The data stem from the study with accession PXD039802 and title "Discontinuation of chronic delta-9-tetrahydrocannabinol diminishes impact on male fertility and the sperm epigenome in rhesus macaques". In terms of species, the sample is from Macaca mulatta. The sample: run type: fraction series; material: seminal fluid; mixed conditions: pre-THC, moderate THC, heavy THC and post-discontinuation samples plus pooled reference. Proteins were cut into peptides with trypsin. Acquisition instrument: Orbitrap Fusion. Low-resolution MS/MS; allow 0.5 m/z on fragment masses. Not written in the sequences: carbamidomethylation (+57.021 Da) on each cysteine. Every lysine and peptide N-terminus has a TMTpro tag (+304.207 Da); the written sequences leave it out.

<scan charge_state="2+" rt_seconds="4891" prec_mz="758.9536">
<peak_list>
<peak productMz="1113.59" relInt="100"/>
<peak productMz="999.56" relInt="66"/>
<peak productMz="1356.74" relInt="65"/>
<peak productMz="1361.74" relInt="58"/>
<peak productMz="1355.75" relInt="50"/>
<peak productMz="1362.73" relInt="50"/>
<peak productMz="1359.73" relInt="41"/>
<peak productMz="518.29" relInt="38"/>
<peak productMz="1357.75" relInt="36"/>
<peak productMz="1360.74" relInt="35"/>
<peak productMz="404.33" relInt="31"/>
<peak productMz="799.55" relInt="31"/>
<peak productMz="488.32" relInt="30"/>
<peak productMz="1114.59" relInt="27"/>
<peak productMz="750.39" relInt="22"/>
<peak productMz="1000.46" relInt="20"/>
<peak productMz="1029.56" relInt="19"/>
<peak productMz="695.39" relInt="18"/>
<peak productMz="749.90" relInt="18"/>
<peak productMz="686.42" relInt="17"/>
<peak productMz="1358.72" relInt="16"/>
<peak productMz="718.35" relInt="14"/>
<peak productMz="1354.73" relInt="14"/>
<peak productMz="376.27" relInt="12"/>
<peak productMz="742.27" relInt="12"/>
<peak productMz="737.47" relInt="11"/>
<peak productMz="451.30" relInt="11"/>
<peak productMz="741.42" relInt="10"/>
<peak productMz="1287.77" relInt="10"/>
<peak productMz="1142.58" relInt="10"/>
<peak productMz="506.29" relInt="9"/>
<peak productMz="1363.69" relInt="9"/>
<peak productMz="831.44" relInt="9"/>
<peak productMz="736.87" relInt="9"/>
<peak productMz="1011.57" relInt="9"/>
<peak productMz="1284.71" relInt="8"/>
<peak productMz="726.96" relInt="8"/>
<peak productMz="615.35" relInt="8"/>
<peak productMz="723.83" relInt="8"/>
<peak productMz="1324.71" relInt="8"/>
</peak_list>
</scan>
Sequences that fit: {"VNPALTELSLR": 0.99}
Calculated monoisotopic mass: 1515.8945 Da
Error: -1.2 ppm
Intensity explained: 48%
Backbone bonds with an ion: 7 of 10
Observed mass: 1515.893 Da
Fragment annotation: 1113.59: y10, 999.56: y9, 518.29: b2, 404.33: b1, 799.55: b5, 488.32: y4, 1114.59: y10 M+1, 1000.46: y9 M+1, 1029.56: b7, 749.90: prec-H2O(2+), 686.42: b4, 718.35: y6, 376.27: a1, 1142.58: b8, 831.44: y7, 1011.57: b7-H2O, 615.35: b3, 1324.71: b10-H2O